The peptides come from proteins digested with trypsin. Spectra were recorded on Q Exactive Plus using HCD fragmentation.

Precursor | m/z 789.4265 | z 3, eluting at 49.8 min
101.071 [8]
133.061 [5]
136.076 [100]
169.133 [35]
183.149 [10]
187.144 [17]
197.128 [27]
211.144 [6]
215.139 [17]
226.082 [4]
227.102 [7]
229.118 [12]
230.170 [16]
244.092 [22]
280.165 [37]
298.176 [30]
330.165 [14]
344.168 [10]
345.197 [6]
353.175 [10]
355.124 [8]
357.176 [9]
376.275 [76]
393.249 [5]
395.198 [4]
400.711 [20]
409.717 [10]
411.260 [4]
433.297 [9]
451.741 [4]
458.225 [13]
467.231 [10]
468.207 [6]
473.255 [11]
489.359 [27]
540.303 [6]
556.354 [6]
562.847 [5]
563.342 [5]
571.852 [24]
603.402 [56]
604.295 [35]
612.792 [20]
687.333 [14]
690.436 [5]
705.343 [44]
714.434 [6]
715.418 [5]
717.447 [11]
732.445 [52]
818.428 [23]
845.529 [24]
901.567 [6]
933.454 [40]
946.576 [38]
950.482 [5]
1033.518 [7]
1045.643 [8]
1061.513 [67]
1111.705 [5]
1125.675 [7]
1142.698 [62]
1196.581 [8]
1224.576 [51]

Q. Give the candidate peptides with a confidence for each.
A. (tmt)-DGAMTLDQYPVTLENLK(tmt)
Assignment confidence: secure
Alternatives: -

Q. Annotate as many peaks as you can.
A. y1 376.275, y2 489.359, y3 603.402, y4 732.445, y5 845.529, y6 946.576, y7 1045.643, y8 1142.698, y8 2+ 571.852, b1 345.197, b3 473.255, b4 604.295, b5 705.343, b6 818.428, b7 933.454, b8 1061.513, b9 1224.576, y4-H2O 714.434, y4-NH3 715.418, y8-NH3 1125.675, y8-H2O 2+ 562.847, y8-NH3 2+ 563.342, b5-H2O 687.333, a8 1033.518, a9 1196.581, int. PV-CO 169.133, int. TL-CO 187.144, int. PV 197.128, int. TL 215.139, int. LD 229.118, int. DQ 244.092, int. PVT-H2O 280.165, int. PVT 298.176, int. TLD 330.165, int. LDQ 357.176, int. PVTL 411.260, int. TLDQ 458.225, int. PVTLE 540.303, Imm-Q 101.071, Imm-Y 136.076, intact tag 230.170

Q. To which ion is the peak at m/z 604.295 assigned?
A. The peak at m/z 604.295 is the ion b4, which here means the first 4 residues (DGAM), charge 1+.

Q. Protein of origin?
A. ExbD/TolR family protein (E8L03_17795, A0ABX6NJ95), residues 69 to 85.